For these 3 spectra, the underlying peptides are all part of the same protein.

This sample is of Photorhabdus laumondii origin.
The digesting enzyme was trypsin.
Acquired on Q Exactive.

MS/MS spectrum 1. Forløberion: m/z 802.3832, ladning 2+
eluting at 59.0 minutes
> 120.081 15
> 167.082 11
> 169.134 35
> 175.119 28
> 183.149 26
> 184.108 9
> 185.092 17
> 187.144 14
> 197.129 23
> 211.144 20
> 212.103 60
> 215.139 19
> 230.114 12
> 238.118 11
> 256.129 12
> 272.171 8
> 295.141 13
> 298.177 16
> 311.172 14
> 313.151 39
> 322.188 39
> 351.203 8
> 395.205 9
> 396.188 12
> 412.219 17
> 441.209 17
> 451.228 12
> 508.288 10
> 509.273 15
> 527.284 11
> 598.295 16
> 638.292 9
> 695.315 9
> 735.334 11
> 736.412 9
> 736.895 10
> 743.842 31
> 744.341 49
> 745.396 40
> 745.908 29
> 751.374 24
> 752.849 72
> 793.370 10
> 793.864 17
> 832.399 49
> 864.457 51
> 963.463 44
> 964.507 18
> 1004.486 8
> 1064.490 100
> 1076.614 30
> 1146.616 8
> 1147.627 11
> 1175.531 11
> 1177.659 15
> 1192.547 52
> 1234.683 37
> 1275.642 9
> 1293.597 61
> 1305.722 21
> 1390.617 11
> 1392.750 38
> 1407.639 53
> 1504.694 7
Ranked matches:
1) VPNTQTMSFFEFR	99%
Fragment ions:
| m/z | ion |
|---|---|
| 120.081 | imm(F) |
| 169.134 | a2 |
| 175.119 | y1 |
| 184.108 | int. PN-CO |
| 197.129 | b2 |
| 212.103 | int. PN |
| 230.114 | int. TQ |
| 295.141 | int. FF |
| 311.172 | b3 |
| 313.151 | int. PNT |
| 322.188 | y2 |
| 412.219 | b4 |
| 441.209 | int. PNTQ |
| 451.228 | y3 |
| 598.295 | y4 |
| 638.292 | y10-H2O++ |
| 695.315 | y11-H2O++ |
| 743.842 | y12-H2O++ |
| 744.341 | y12-NH3++ |
| 752.849 | y12++ |
| 793.370 | precursor-H2O++ |
| 793.864 | precursor-NH3++ |
| 832.399 | y6 |
| 1064.490 | y8 |
| 1175.531 | y9-NH3 |
| 1192.547 | y9 |
| 1293.597 | y10 |
| 1390.617 | y11-NH3 |
| 1407.639 | y11 |
| 1504.694 | y12 |

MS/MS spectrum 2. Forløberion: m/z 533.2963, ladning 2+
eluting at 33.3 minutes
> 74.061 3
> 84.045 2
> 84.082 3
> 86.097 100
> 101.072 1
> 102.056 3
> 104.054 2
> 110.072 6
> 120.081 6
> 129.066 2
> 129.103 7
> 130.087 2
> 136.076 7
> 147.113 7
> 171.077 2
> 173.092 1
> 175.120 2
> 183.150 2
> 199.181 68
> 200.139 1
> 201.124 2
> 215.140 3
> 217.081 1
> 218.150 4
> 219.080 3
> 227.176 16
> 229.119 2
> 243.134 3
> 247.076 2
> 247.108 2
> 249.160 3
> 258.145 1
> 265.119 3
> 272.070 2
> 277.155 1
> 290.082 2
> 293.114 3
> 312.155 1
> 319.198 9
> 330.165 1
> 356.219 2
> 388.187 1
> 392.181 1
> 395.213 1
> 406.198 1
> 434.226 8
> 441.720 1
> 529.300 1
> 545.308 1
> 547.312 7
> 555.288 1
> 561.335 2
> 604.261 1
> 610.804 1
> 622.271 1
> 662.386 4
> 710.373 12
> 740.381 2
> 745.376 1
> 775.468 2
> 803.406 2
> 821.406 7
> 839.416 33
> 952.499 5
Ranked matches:
1) LIEYLDTAK	99%
Fragment ions:
| m/z | ion |
|---|---|
| 74.061 | imm(T) |
| 84.045 | imm(E-H2O) |
| 84.082 | imm(K-NH3) |
| 86.097 | imm(L/I) |
| 102.056 | imm(E) |
| 129.103 | y1-H2O |
| 130.087 | y1-NH3 |
| 136.076 | imm(Y) |
| 147.113 | y1 |
| 173.092 | int. TA |
| 199.181 | a2 |
| 200.139 | y2-H2O |
| 201.124 | y2-NH3 |
| 215.140 | int. IE-CO |
| 217.081 | int. DT |
| 218.150 | y2 |
| 227.176 | b2 |
| 229.119 | int. LD |
| 243.134 | int. IE |
| 249.160 | int. YL-CO |
| 265.119 | int. EY-CO |
| 277.155 | int. YL |
| 293.114 | int. EY |
| 312.155 | int. LDT-H2O |
| 319.198 | y3 |
| 330.165 | int. LDT |
| 356.219 | b3 |
| 388.187 | int. IEY-H2O |
| 392.181 | int. YLD |
| 406.198 | int. IEY |
| 434.226 | y4 |
| 529.300 | y5-H2O |
| 547.312 | y5 |
| 710.373 | y6 |
| 821.406 | y7-H2O |
| 839.416 | y7 |
| 952.499 | y8 |

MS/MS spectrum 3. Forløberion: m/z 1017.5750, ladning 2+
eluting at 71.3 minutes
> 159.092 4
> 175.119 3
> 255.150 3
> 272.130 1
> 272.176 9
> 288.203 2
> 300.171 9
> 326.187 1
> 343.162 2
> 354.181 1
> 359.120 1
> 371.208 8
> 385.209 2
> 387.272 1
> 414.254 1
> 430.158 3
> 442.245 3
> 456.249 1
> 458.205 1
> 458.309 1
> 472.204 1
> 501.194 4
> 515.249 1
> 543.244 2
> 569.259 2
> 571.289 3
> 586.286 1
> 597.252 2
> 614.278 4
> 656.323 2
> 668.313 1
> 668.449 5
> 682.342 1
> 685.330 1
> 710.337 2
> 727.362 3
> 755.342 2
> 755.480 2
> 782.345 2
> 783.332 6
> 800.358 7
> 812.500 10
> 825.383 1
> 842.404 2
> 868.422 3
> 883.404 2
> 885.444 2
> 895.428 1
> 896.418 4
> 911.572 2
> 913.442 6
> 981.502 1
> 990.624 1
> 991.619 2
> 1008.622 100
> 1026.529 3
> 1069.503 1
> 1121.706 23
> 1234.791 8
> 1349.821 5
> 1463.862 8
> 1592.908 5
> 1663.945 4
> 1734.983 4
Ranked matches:
1) WLAAENDIIPVGSPIAVIR	99%
Fragment ions:
| m/z | ion |
|---|---|
| 159.092 | imm(W) |
| 175.119 | y1 |
| 272.130 | int. AAE |
| 272.176 | a2 |
| 288.203 | y2 |
| 300.171 | b2 |
| 343.162 | int. NDI |
| 359.120 | int. END |
| 371.208 | b3 |
| 385.209 | int. LAAE |
| 387.272 | y3 |
| 414.254 | a4 |
| 430.158 | int. AEND |
| 442.245 | b4 |
| 456.249 | int. NDII |
| 458.309 | y4 |
| 472.204 | int. ENDI |
| 571.289 | b5 |
| 668.449 | y6 |
| 685.330 | b6 |
| 755.480 | y7 |
| 782.345 | b7-H2O |
| 783.332 | b7-NH3 |
| 800.358 | b7 |
| 812.500 | y8 |
| 885.444 | a8 |
| 895.428 | b8-H2O |
| 896.418 | b8-NH3 |
| 911.572 | y9 |
| 913.442 | b8 |
| 1008.622 | y10 |
| 1026.529 | b9 |
| 1121.706 | y11 |
| 1234.791 | y12 |
| 1349.821 | y13 |
| 1463.862 | y14 |
| 1592.908 | y15 |
| 1663.945 | y16 |
| 1734.983 | y17 |

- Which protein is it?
  Dihydrolipoamide acetyltransferase component of pyruvate dehydrogenase complex (GPY51_15775, A0A6L9JTY4).

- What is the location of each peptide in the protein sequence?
  WLAAENDIIPVGSPIAVIR (58-76), VPNTQTMSFFEFR (292-304), LIEYLDTAK (475-483).

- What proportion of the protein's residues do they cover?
  41 of 521 residues, which is 8%.